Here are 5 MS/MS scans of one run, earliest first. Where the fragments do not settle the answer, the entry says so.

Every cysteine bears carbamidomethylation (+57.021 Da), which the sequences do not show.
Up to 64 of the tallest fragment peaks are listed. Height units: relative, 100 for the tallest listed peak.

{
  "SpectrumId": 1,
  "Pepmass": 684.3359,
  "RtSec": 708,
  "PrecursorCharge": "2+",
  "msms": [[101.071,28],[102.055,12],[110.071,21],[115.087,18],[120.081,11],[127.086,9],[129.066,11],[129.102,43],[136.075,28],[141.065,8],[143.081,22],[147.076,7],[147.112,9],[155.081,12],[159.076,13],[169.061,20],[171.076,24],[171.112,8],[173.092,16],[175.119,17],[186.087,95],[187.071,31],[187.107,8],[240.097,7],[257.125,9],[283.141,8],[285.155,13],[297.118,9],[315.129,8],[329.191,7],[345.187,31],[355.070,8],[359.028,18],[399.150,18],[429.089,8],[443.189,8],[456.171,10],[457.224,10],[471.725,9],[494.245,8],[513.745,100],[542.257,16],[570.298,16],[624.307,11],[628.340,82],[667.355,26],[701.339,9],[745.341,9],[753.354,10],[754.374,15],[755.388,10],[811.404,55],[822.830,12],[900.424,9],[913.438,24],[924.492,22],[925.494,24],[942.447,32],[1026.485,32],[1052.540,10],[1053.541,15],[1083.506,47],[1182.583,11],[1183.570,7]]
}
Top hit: GQVGP[Oxidation]P[Oxidation]GDP[Oxidation]GLP[Oxidation]GR (prob. 40%)
Peak annotations:
y1	175.119
y3	345.187
y6	628.340
y9	913.438
y9^2+	457.224
y10	1026.485
y10^2+	513.745
y11	1083.506
y11^2+	542.257
y12	1182.583
b2	186.087
b3	285.155
b2-17	169.061
P[Oxidation]P[Oxidation]GD internal	399.150
P[Oxidation]GDP[Oxidation]G internal	456.171
imm Q	101.071

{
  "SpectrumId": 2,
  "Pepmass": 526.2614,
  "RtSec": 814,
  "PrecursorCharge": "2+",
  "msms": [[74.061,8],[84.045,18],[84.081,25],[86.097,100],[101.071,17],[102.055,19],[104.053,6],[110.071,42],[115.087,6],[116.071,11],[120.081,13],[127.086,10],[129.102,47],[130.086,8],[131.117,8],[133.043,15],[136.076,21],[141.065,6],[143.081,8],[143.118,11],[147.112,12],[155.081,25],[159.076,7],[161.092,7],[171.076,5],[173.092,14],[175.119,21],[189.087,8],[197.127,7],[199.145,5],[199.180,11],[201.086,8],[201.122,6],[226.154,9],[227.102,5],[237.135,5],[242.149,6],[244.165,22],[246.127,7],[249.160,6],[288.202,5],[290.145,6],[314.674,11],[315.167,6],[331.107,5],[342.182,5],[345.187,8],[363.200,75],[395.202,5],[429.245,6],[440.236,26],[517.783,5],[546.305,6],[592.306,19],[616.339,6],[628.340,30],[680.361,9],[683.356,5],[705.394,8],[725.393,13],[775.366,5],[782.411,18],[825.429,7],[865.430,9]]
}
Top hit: GDPGPP[Oxidation]GIP[Oxidation]GR (prob. 70%)
Peak annotations:
y1	175.119
y3	345.187
y6	628.340
y6^2+	314.674
y7	725.393
y7^2+	363.200
y8	782.411
y9^2+	440.236
imm L/I	86.097

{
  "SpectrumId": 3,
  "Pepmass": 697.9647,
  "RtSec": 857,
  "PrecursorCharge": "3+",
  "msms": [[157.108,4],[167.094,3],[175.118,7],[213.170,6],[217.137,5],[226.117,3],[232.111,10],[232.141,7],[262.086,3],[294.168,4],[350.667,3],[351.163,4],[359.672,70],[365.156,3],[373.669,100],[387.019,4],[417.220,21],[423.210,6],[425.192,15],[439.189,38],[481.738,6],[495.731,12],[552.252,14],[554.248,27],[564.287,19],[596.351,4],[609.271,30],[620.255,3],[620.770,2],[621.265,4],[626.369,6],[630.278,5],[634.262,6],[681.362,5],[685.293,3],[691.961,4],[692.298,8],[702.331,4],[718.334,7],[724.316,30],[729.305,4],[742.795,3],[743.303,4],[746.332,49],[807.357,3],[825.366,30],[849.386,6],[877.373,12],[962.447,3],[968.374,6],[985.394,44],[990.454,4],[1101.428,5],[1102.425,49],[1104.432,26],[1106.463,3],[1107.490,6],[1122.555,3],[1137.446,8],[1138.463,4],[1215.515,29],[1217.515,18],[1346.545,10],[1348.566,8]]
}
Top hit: RHEEGHMLN[Deamidated]CTCFGQGR as its M+2 isotope (prob. 85%)
Formula: C83H128N30O28S3
Monoisotopic mass: 2088.8676 Da
Cleavages seen: 14 of 16
From protein: Fibronectin (FN1, P02751)
Peak annotations:
y1	175.118
y2	232.141
y4	417.220
y5	564.287
y6	724.316
y7	825.366
y8	985.394
b2	294.168
b3	423.210
b4	552.252
b5	609.271
b6	746.332
b6^2+	373.669
b7	877.373
b7^2+	439.189
b8	990.454
b8^2+	495.731
y1-18	157.108
y7-18	807.357
y8-17	968.374
b6-17	729.305
b6-17^2+	365.156
a6	718.334
CT internal	262.086

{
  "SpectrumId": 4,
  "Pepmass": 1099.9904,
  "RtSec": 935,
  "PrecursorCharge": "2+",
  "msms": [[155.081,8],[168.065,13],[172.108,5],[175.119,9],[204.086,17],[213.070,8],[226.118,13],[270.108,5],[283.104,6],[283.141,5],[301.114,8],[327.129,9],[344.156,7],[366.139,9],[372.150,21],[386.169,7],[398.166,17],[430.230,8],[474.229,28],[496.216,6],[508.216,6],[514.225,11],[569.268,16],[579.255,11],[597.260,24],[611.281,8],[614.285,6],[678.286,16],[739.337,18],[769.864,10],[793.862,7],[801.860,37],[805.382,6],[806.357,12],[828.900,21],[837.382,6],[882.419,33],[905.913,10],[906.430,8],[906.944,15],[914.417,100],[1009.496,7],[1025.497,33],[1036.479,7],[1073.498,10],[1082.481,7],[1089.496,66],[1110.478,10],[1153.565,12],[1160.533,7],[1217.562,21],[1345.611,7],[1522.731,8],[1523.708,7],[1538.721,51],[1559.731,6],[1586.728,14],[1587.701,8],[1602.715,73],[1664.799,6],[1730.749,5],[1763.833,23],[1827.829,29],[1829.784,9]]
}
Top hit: GDAGAPGAP[Oxidation]GSQGAP[Oxidation]GLQGM[Oxidation]P[Oxidation]GER (prob. 70%)
Peak annotations:
y1	175.119
y4	474.229
y6	678.286
y10	1089.496
y11	1160.533
y12	1217.562
y13	1345.611
y16	1602.715
y16^2+	801.860
y17^2+	837.382
y19	1827.829
y19^2+	914.417
b4	301.114
b5	372.150
b8	597.260
b14	1110.478
y3-17	344.156
y6-64	614.285
y10-64	1025.497
y12-64	1153.565
y16-64	1538.721
y16-64^2+	769.864
y17-64^2+	805.382
y19-64	1763.833
y19-64^2+	882.419
y19-17^2+	905.913
b4-18	283.104
b7-18	508.216
b8-18	579.255
a8	569.268
a14	1082.481
PG internal	155.081
GAP internal	226.118
GAPG internal	283.141
P[Oxidation]GSQ internal	386.169
P[Oxidation]GSQGA internal	514.225

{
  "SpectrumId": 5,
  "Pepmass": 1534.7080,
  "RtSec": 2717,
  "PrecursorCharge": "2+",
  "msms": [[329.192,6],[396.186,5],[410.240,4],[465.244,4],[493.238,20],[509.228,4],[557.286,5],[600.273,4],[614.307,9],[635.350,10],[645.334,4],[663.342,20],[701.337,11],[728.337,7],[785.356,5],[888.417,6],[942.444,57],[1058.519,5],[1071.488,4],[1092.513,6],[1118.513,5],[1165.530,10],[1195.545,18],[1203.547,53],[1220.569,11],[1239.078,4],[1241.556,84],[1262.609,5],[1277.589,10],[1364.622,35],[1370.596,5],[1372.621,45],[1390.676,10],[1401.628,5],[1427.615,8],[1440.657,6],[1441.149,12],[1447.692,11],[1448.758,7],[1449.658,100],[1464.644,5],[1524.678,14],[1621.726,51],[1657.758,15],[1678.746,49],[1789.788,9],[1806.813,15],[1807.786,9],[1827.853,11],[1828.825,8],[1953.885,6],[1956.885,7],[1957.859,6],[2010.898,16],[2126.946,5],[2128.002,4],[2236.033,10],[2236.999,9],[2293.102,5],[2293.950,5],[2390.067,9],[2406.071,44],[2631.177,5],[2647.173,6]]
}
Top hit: GLPGPP[Oxidation]GAP[Oxidation]GPQGFQGPPGEP[Oxidation]GEP[Oxidation]GASGPMGPR (prob. 35%); GLP[Oxidation]GPPGAP[Oxidation]GPQGFQGPPGEP[Oxidation]GEP[Oxidation]GASGPMGPR (prob. 35%)
Peak annotations, taking the likeliest candidate:
y3	329.192
y5	557.286
y6	614.307
y7	701.337
y10	942.444
y11	1071.488
y13	1241.556
y14	1370.596
y15	1427.615
y16	1524.678
y17	1621.726
y18	1678.746
y19	1806.813
y20	1953.885
y21	2010.898
y23	2236.033
y23^2+	1118.513
y25	2406.071
y25^2+	1203.547
y26^2+	1239.078
y28	2647.173
y29^2+	1372.621
y31^2+	1449.658
b8	663.342
b12	1058.519
b14	1262.609
b15	1390.676
b16	1447.692
b20	1827.853
b23	2126.946
y19-17	1789.788
y31-18^2+	1440.657
y31-17^2+	1441.149
b8-18	645.334
a8	635.350
P[Oxidation]GPQ internal	396.186
PGPP[Oxidation]GA internal	493.238
P[Oxidation]GPQGF internal	600.273

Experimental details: Organism: Homo sapiens. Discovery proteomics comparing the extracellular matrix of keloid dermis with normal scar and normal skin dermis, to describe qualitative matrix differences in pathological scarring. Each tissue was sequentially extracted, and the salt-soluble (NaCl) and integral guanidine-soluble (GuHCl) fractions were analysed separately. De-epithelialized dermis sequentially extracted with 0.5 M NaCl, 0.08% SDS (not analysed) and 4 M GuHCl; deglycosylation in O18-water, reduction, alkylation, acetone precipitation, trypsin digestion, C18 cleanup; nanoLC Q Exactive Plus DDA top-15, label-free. Experimental condition: material: dermis (de-epithelialized skin); extract: 0.5 M sodium chloride (loosely bound ECM fraction). The proteins underwent trypsin digestion.